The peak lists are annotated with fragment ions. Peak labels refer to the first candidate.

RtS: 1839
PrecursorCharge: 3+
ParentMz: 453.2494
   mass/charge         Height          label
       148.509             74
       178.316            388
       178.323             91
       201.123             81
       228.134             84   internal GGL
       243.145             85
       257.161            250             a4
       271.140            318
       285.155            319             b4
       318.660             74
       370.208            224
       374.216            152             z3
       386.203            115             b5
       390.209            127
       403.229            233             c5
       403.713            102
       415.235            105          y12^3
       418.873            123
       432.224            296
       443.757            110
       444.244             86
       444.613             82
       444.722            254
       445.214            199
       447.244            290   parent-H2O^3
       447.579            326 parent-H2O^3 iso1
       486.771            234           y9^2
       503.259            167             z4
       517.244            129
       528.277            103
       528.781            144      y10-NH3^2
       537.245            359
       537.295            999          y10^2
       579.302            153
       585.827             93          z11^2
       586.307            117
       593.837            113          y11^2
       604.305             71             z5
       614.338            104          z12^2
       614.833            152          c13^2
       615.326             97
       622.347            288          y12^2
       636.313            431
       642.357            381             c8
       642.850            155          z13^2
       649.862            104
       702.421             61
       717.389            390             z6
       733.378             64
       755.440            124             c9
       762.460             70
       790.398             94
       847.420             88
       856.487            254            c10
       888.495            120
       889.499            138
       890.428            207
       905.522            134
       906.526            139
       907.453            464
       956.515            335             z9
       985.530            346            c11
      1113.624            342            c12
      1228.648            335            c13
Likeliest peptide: GGGLTAPALTEKDK (0.99)
Formula: C58H100N16O21; Calculated mass: 1356.7249 Da; Explained intensity: 54%; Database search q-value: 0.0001; Stretches of unproven order: A6-A8

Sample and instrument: Conditions of this sample: organism: Homo sapiens; method: Orbitrap Fusion Lumos, trypsin digest, EThcD. Proteolytic enzyme: trypsin. Fragment ions were generated by EThcD.